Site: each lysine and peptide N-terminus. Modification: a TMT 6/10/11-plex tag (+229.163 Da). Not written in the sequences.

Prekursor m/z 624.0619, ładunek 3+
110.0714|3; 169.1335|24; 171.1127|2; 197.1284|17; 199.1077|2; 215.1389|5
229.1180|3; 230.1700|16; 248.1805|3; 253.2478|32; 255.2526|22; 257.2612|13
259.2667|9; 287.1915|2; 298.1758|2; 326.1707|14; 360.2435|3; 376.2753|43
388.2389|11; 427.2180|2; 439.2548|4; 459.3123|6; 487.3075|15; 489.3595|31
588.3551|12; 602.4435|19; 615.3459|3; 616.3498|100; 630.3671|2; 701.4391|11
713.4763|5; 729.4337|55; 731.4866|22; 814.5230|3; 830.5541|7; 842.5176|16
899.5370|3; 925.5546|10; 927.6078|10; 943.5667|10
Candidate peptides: {"GTVEIITPVELIK": "near certain, 99%"}
Modified residues: only the fixed ones; Formula: C81[13C]8H154N16[15N]2O24; Monoisotopic mass: 1869.1592 Da; Precursor error: +2.5 ppm; Bond coverage: 12 of 12; Neutral mass: 1869.164 Da; Order not fixed by the main ion series: none
Fragment annotation:
110.0714|3 unknown; 169.1335|24 internal-PV-CO; 171.1127|2 internal-TP-CO; 197.1284|17 internal-PV; 199.1077|2 internal-TP; 215.1389|5 internal-IT
229.1180|3 internal-VE; 230.1700|16 whole tag; 248.1805|3 unknown; 253.2478|32 unknown; 255.2526|22 unknown; 257.2612|13 unknown
259.2667|9 unknown; 287.1915|2 b_1; 298.1758|2 internal-TPV; 326.1707|14 internal-PVE; 360.2435|3 a_2; 376.2753|43 y_1
388.2389|11 b_2; 427.2180|2 internal-TPVE; 439.2548|4 internal-PVEL; 459.3123|6 a_3; 487.3075|15 b_3; 489.3595|31 y_2
588.3551|12 a_4; 602.4435|19 y_3; 615.3459|3 unknown; 616.3498|100 b_4; 630.3671|2 unknown; 701.4391|11 a_5
713.4763|5 y_4-H2O; 729.4337|55 b_5; 731.4866|22 y_4; 814.5230|3 a_6; 830.5541|7 y_5; 842.5176|16 b_6
899.5370|3 unknown; 925.5546|10 b_7-H2O; 927.6078|10 y_6; 943.5667|10 b_7

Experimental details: The analysed material came from Lathyrus oleraceus subsp. oleraceus. Recorded for this sample: material: seed protein isolate. Digestion: trypsin. Data were collected on Q Exactive.